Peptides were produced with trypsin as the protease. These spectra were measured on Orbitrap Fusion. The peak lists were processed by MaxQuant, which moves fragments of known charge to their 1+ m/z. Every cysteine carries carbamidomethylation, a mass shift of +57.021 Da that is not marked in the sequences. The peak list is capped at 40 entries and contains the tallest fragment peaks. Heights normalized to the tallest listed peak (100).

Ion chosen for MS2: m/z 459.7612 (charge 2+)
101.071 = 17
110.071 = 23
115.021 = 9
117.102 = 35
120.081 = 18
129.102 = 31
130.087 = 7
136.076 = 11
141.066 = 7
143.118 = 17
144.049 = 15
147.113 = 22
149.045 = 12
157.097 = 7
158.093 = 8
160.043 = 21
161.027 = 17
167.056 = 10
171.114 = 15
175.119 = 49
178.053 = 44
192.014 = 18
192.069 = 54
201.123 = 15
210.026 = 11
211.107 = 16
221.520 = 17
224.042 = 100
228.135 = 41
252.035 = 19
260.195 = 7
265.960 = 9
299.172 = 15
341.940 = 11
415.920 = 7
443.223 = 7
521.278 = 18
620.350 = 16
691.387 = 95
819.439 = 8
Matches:
#1 VQAVQAFR (confident)
Cleavages seen: 5 of 7
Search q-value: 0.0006
Precursor neutral mass: 917.508 Da
Stretches of unproven order: Q5-F7
Identified fragments: 691.387 = y6; 175.119 = y1; 228.135 = b2; 521.278 = y4; 120.081 = imm. F; 101.071 = imm. Q; 620.350 = y5; 211.107 = b2-NH3; 299.172 = b3; 158.093 = y1-NH3; 819.439 = y7